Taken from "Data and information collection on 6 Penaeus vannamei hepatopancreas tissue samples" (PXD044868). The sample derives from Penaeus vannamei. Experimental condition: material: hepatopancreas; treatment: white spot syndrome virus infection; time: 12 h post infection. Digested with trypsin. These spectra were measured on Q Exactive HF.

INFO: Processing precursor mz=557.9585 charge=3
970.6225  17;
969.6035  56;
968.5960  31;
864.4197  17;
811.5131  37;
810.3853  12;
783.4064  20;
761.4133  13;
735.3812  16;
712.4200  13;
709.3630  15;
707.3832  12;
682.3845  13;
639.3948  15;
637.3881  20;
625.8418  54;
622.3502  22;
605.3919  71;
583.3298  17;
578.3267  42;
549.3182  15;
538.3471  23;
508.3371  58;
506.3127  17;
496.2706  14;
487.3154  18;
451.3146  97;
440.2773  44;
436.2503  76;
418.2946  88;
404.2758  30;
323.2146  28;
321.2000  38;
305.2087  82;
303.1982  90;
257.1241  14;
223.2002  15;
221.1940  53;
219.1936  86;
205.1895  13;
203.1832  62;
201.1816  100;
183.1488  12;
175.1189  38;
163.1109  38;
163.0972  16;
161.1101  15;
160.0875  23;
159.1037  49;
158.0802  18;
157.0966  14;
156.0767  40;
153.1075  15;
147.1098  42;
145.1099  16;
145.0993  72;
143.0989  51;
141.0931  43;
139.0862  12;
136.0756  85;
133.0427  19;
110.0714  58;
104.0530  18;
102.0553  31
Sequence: [iTRAQ8plex]-IC[Carbamidomethyl]MNEDPGK[iTRAQ8plex] 0.98
Modifications: an iTRAQ 8-plex tag on the N-terminus, carbamidomethylation on C2 and an iTRAQ 8-plex tag on K9 | Elemental formula: C56[13C]14H118N18[15N]2O22S2 | Calculated monoisotopic mass: 1670.8581 Da | Error: -2.7 ppm | Intensity explained: 27% | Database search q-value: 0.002 | Order taken from the database: N4-D6
Peak annotations: 102.0553 E immonium, 104.0530 M immonium, 133.0427 C(cam) immonium, 303.1982 y3++, 305.2087 intact tag, 418.2946 b1, 451.3146 y1, 508.3371 y2, 578.3267 b2, 605.3919 y3, 709.3630 b3